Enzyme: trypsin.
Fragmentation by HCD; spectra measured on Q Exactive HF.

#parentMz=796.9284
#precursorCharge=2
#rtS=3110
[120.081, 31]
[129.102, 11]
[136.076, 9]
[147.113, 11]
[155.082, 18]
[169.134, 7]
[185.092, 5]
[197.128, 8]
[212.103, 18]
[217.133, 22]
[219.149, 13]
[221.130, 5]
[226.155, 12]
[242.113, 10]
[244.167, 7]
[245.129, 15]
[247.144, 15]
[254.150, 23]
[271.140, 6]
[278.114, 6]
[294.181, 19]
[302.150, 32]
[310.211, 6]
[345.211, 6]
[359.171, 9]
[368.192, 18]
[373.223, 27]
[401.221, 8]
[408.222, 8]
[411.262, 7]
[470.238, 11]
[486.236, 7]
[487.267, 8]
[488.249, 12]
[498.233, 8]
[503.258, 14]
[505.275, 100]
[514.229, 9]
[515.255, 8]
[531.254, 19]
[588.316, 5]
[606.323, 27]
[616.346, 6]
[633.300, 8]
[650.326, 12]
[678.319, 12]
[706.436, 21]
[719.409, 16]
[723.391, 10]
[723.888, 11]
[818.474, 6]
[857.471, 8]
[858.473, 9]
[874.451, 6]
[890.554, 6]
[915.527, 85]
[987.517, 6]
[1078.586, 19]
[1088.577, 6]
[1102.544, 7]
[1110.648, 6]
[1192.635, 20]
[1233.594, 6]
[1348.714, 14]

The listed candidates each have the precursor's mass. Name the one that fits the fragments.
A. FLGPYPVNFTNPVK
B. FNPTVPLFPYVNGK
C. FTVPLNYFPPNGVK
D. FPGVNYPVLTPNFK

Answer: D, FPGVNYPVLTPNFK. Totals of matched b and y ions: 2 for A, 3 for B, 2 for C and 20 for D.

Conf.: 99%
Peak identities: 147.113 y1; 294.181 y2; 408.222 y3; 505.275 y4; 606.323 y5; 719.409 y6; 818.474 y7; 915.527 y8; 1078.586 y9; 1192.635 y10; 1348.714 y12; 723.391 y13 2+; 245.129 b2; 302.150 b3; 401.221 b4; 515.255 b5; 678.319 b6; 874.451 b8; 987.517 b9; 1088.577 b10; 129.102 y1-H2O; 487.267 y4-H2O; 488.249 y4-NH3; 588.316 y5-H2O; 498.233 b5-NH3; 217.133 a2; 373.223 a4; 650.326 a6; 155.082 internal PG; 169.134 internal PV-CO; 197.128 internal PV; 212.103 internal PN; 254.150 internal PGV; 271.140 internal GVN; 278.114 internal NY; 310.211 internal PVL; 359.171 internal PNF; 368.192 internal PGVN; 411.262 internal PVLT; 531.254 internal PGVNY; 120.081 imm(F); 136.076 imm(Y); 723.888 y13 2+ isotope